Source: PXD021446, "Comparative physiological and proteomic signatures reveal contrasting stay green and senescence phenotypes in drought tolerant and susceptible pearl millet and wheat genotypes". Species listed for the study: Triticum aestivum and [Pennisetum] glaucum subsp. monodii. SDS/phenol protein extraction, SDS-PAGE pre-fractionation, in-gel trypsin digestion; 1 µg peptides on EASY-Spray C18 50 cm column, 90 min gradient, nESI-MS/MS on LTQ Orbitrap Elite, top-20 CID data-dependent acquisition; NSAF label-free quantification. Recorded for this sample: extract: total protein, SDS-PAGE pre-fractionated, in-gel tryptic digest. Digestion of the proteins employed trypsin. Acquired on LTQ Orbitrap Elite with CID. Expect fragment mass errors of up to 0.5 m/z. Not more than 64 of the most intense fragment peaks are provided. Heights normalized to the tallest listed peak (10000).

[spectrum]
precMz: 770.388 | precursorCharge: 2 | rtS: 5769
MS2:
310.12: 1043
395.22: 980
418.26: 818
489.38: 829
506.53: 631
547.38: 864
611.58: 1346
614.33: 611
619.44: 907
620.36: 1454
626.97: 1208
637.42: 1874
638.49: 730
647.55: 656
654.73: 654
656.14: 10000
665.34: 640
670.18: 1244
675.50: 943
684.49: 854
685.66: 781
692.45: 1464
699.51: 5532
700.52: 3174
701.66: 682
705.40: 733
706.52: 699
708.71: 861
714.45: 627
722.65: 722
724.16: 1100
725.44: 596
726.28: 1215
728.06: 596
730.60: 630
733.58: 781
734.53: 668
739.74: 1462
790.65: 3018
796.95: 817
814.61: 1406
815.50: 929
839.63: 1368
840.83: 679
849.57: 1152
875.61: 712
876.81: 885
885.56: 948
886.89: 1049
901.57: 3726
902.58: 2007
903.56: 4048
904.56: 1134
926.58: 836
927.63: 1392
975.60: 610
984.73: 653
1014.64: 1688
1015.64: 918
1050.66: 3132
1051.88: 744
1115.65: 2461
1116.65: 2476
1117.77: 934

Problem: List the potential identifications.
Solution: DNPYFLDSVASIAK
Certainty: 0.99
Next best: -

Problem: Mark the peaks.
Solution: 310.12 [b3-NH3], 418.26 [y4], 489.38 [y5], 619.44 [b5-H2O], 620.36 [b5-NH3], 637.42 [b5], 638.49 [b5 M+1], 656.14 [y12²⁺], 675.50 [y7], 733.58 [b6-NH3], 790.65 [y8], 885.56 [y9-H2O], 903.56 [y9], 904.56 [y9 M+1], 1050.66 [y10]